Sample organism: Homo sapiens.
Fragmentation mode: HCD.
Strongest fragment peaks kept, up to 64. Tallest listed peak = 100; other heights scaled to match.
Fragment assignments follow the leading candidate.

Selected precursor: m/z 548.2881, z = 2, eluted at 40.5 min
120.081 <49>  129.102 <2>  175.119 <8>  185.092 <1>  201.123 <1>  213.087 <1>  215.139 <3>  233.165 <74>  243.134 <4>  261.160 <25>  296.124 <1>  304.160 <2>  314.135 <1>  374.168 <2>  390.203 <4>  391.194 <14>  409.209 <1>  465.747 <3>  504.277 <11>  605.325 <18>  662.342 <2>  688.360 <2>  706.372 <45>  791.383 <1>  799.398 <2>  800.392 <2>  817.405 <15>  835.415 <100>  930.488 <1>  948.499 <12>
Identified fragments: 175.12 = y1 +R | 304.16 = y2 +E | 391.19 = y3 +S | 504.28 = y4 +L | 605.33 = y5 +T | 706.37 = y6 +T | 835.42 = y7 +E | 948.50 = y8 +L | 261.16 = b2 +FL | 390.20 = b3 +E | 374.17 = y3-NH3 | 688.36 = y6-H2O | 817.41 = y7-H2O | 409.21 = y7-H2O^2+ | 930.49 = y8-H2O | 465.75 = y8-H2O^2+ | 233.17 = a2 | 201.12 = LS internal | 215.14 = TL internal | 243.13 = LE internal | 120.08 = F immonium
What it could be:
#1 FLETTLSER: high
Mods: none
Formula: C48H78N12O17
Calculated mass: 1094.5608 Da
Error: +0.8 ppm
Explained intensity: 96%
Cleavages seen: 8 of 8
Protein: PI-PLC X domain-containing protein 2 (PLCXD2, Q0VAA5)
Position in protein: 246-254
Organism: Homo sapiens
Residues the ladder does not order: none